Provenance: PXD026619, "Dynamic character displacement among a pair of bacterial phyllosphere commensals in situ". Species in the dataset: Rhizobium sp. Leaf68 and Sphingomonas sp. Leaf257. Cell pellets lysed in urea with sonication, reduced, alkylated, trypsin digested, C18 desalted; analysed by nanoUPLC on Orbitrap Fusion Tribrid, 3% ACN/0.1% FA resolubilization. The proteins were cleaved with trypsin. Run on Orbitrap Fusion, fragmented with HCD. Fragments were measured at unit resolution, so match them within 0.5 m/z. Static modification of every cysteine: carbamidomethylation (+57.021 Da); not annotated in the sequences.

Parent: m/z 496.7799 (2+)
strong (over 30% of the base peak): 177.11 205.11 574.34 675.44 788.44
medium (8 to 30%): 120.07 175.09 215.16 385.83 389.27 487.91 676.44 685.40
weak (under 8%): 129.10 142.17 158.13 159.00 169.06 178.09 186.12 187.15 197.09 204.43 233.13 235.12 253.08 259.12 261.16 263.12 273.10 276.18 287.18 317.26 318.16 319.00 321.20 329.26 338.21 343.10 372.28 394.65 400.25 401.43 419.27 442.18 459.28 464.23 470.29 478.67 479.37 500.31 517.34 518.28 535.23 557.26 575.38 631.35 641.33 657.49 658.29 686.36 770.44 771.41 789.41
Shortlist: {"GFLTGQITR": "99%"}
PTMs: none; Monoisotopic mass: 991.5451 Da; Precursor mass error: +0.2 ppm; Matched intensity: 78%; Cleavages seen: 7 of 8; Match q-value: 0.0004; Protein match: Aldo/keto reductase (HKX05_12760, A0A7Y7QXP9)
Ions assigned: y1 = 175.09, y2 = 276.18, y3 = 389.27, y4 = 517.34, y5 = 574.34, y6 = 675.44, y6^2+ = 338.21, y7 = 788.44, b2 = 205.11, b3 = 318.16, b4 = 419.27, y3-NH3 = 372.28, y4-NH3 = 500.31, y7-H2O = 770.44, y7-H2O^2+ = 385.83, b2-H2O = 187.15, a2 = 177.11, parent-H2O^2+ = 487.91, imm F = 120.07, y4 M+1 = 518.28, y5 M+1 = 575.38, y6 M+1 = 676.44, y7 M+1 = 789.41